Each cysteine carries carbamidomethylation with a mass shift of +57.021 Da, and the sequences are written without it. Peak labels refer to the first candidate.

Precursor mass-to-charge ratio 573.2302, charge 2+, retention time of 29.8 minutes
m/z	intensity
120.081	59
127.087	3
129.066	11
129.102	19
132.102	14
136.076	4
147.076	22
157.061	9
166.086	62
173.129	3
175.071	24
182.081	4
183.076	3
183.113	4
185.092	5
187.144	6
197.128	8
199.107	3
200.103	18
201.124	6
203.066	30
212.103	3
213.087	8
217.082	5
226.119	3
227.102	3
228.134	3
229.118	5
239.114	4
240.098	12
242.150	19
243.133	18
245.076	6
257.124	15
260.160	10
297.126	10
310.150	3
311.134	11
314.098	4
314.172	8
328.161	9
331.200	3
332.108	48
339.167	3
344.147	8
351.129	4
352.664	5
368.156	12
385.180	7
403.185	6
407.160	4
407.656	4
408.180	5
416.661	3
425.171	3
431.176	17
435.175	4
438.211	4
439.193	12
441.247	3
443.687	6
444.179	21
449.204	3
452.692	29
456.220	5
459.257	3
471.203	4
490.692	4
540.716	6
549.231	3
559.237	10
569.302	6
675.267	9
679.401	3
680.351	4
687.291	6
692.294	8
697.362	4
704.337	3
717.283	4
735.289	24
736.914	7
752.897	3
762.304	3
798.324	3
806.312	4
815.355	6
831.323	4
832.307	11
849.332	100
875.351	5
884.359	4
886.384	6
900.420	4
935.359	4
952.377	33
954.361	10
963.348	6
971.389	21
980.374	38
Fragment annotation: 166.086 y1 | 297.126 y2 | 884.359 y7 | 971.389 y8 | 175.071 b2 | 735.289 b7 | 849.332 b8 | 425.171 b8(2+) | 980.374 b9 | 490.692 b9(2+) | 954.361 y8-NH3 | 157.061 b2-H2O | 717.283 b7-H2O | 831.323 b8-H2O | 832.307 b8-NH3 | 416.661 b8-NH3(2+) | 963.348 b9-NH3 | 147.076 a2 | 952.377 a9 | 120.081 imm. F
Suggested sequence: SSSSRDDNMF
Assignment confidence: 99%
Precursor mass error: +0.3 ppm
Bond coverage: 5 of 9
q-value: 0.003
Protein match: Activated RNA polymerase II transcriptional coactivator p15 (SUB1, P53999)
Precursor neutral mass: 1144.446 Da
Termini: one end was not made by the enzyme
Order not shown by the fragments: S4-D7

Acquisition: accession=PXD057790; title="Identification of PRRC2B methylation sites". The sample originates from Homo sapiens. The sample: strain: HEK 293T; extract: chymotrypsin digest. The proteins underwent chymotrypsin digestion. Instrument: Q Exactive (fragmentation by HCD).